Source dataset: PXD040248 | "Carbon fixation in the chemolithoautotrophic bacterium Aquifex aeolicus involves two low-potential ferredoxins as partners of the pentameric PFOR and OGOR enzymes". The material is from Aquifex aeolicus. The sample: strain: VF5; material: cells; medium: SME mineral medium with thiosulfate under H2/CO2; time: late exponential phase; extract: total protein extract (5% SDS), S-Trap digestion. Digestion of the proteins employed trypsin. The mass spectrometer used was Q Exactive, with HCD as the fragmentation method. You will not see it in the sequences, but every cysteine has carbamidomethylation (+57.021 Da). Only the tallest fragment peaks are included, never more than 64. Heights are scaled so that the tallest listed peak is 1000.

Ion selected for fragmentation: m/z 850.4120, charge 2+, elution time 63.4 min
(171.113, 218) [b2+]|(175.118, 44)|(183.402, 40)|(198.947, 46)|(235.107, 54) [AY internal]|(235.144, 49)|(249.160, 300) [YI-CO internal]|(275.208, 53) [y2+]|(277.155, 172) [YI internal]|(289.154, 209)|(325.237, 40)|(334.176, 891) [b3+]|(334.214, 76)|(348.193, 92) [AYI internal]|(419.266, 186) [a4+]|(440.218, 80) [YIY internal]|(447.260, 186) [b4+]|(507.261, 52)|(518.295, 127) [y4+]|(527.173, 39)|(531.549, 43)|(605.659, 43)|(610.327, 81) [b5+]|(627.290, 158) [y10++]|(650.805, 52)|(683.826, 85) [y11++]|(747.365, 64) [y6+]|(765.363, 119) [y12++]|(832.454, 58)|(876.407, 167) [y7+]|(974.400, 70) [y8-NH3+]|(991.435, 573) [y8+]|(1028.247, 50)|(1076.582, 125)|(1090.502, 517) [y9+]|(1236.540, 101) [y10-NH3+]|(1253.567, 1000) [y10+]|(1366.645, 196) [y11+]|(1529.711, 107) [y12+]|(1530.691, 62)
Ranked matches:
- VAYIYVDENDNEKK 0.99
PTMs: none; Theoretical neutral mass: 1698.8101 Da; Precursor error: -0.4 ppm; Bonds covered: 9 of 13; From protein: Propionate--CoA ligase (acs, O67872); Protein positions: 97-110; Precursor neutral mass: 1698.809 Da; Residues whose order the peaks leave open: V1-A2, N9-D10, N11-E12